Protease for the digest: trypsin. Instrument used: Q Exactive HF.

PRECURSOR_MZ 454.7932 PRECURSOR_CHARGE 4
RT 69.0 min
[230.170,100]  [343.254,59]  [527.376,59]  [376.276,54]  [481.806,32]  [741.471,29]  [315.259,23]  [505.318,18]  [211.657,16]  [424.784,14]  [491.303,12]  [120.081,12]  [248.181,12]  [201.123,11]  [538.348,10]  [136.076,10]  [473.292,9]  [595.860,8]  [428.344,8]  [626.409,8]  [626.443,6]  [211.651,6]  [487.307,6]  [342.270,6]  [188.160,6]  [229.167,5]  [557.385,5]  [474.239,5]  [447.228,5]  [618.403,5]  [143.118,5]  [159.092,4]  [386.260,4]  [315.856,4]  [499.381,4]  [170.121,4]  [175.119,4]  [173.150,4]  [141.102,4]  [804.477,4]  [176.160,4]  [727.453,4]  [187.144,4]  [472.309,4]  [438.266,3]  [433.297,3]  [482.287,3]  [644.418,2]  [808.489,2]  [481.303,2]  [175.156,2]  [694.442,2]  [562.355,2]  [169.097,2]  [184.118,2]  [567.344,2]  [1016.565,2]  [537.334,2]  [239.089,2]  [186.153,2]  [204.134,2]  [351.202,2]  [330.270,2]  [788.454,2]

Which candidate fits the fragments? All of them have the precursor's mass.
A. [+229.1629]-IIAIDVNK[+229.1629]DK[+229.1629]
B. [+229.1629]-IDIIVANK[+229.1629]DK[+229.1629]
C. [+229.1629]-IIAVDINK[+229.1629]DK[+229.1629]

Candidate C.

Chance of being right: 0.98
Identified fragments: 230.170 [tag ion], 315.259 [a1], 343.254 [b1], 376.276 [y1], 424.784 [y3^2], 428.344 [a2], 472.309 [internal NK[+229.1629]], 473.292 [y2-H2O], 481.806 [y4^2], 491.303 [y2], 499.381 [a3], 527.376 [b3], 538.348 [y5^2], 595.860 [y6^2], 626.443 [b4], 741.471 [b5]